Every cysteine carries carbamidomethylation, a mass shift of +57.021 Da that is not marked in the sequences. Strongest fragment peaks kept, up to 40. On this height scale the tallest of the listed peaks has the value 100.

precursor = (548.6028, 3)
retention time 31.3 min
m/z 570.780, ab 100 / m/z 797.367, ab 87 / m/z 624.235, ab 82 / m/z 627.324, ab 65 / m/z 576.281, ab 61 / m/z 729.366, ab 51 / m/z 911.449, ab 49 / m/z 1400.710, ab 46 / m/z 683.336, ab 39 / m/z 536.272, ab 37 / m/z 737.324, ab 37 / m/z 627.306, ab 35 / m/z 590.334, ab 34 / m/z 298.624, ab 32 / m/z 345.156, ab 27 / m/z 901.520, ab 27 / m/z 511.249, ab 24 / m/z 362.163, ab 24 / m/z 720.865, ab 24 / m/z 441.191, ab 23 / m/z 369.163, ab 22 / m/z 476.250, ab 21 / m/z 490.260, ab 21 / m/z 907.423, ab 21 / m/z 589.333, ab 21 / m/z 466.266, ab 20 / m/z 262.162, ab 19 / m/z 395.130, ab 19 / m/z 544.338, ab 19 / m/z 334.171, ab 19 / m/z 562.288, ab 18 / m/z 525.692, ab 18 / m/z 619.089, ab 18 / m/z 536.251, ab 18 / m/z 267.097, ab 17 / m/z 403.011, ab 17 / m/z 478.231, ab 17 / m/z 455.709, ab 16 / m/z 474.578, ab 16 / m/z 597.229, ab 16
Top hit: GEGFLTQEVFHSHR, confident, 99%
Modifications: none
Formula: C73H106N22O22
Calculated mass: 1642.7852 Da
Precursor error: +0.8 ppm
Explained intensity: 34%
Bond coverage: 7 of 13
Protein's organism: Brucella abortus
Identified fragments:
511.249,y8-H2O++
536.272,y4
570.780,y9++
627.324,y10++
683.336,y5
720.865,y12-NH3++
729.366,y12++
911.449,y7
1400.710,y11

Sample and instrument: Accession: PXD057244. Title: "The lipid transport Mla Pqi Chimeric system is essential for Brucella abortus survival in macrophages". organism=Brucella abortus. The sample: material: cell lysate; extract: Strep-tag affinity pull-down of MpcA (MagStrep XT beads). Proteins were cut into peptides with trypsin. The spectra were recorded on timsTOF Pro.